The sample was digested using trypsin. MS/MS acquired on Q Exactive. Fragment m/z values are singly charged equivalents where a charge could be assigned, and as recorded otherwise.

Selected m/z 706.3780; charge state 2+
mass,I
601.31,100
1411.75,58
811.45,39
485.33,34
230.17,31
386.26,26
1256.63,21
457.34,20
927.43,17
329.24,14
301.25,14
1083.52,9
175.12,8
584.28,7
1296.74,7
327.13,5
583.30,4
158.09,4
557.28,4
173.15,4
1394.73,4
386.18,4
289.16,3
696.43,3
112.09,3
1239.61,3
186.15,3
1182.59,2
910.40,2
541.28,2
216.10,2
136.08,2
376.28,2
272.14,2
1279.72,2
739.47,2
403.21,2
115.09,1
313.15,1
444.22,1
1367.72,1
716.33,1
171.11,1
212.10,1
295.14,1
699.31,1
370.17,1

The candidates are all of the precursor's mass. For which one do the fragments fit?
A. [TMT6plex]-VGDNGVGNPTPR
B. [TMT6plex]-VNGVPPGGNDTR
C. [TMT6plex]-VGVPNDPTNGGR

Answer C: [TMT6plex]-VGVPNDPTNGGR. For the b and y ions, the match counts are 4 for A, 5 for B and 12 for C.

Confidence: confident, 99%
Annotated peaks:
y1: 175.12
y3: 289.16
y4: 403.21
y6: 601.31
y7: 716.33
y9: 927.43
y11: 1083.52
b1: 329.24
b2: 386.26
b3: 485.33
b5: 696.43
b6: 811.45
y1-17: 158.09
y3-17: 272.14
y4-17: 386.18
y6-18: 583.30
y6-17: 584.28
y7-17: 699.31
y9-17: 910.40
a1: 301.25
a3: 457.34
precursor: 1411.75
int(PN): 212.10
int(TN): 216.10
int(PTN-18): 295.14
int(PTN): 313.15
int(PND): 327.13
int(PTNG): 370.17
imm R-17: 112.09
tag ion: 230.17